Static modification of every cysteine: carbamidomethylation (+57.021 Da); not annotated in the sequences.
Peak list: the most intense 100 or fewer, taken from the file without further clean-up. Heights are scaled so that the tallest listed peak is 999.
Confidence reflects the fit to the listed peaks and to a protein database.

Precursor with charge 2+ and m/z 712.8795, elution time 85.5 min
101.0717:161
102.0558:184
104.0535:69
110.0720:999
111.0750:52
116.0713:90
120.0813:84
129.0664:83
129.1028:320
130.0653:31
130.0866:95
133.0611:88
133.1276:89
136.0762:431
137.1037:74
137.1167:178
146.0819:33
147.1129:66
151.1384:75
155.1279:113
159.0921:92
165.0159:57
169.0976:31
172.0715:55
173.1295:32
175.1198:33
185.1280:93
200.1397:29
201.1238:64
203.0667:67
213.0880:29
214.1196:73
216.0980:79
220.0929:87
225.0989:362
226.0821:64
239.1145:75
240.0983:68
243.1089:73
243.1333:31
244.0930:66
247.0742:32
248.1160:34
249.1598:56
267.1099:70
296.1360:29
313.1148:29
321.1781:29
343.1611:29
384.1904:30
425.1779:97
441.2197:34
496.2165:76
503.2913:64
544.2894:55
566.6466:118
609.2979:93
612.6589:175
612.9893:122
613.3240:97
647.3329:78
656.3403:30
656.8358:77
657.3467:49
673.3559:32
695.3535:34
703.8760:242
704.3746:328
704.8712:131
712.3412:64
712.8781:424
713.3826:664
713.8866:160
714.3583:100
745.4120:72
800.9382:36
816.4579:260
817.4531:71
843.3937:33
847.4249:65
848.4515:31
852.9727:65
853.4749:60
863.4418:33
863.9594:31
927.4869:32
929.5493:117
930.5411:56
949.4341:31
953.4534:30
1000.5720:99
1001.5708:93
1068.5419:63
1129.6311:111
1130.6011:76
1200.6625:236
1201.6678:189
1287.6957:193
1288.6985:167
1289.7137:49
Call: HSAEAIALEQSRL
Confidence in the match: very high
Modifications: none; Formula: C60H101N19O21; Monoisotopic mass: 1423.7419 Da; Error: +1.8 ppm; Share of listed intensity explained: 52%; Backbone bonds with an ion: 9 of 12; Protein match: Histone-lysine N-methyltransferase EHMT2 (EHMT2, Q96KQ7); Residues: 1177-1189; Taxon: Homo sapiens; Observed mass: 1423.744 Da
Fragment annotation: 101.0717 is imm Q, 102.0558 is imm E, 110.0720 is imm H, 111.0750 is imm H M+1, 225.0989 is b2, 296.1360 is b3, 425.1779 is b4, 496.2165 is b5, 503.2913 is y4, 609.2979 is b6, 647.3329 is b12^2+, 703.8760 is p-H2O^2+, 704.3746 is p-NH3^2+, 704.8712 is p-NH3^2+ M+1, 712.8781 is p^2+, 713.3826 is p^2+ M+1, 713.8866 is p^2+ M+2, 745.4120 is y6, 816.4579 is y7, 929.5493 is y8, 1000.5720 is y9, 1001.5708 is y9 M+1, 1129.6311 is y10, 1200.6625 is y11, 1201.6678 is y11 M+1, 1287.6957 is y12, 1288.6985 is y12 M+1

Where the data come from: This sample is of Homo sapiens origin. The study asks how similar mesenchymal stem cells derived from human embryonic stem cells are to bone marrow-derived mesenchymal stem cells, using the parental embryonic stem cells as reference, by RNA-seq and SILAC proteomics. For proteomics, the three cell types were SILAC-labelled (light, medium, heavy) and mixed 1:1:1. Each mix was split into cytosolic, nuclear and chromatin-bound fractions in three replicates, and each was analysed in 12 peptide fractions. Experimental condition: material: cultured cells; method: SILAC triplex (light, medium, heavy), Q Exactive HCD DDA; mixed cell types: embryonic stem cells, embryonic stem cell-derived MSC, bone marrow-derived MSC; extract: cytosolic protein fraction; fraction: 3. Fragmentation: HCD.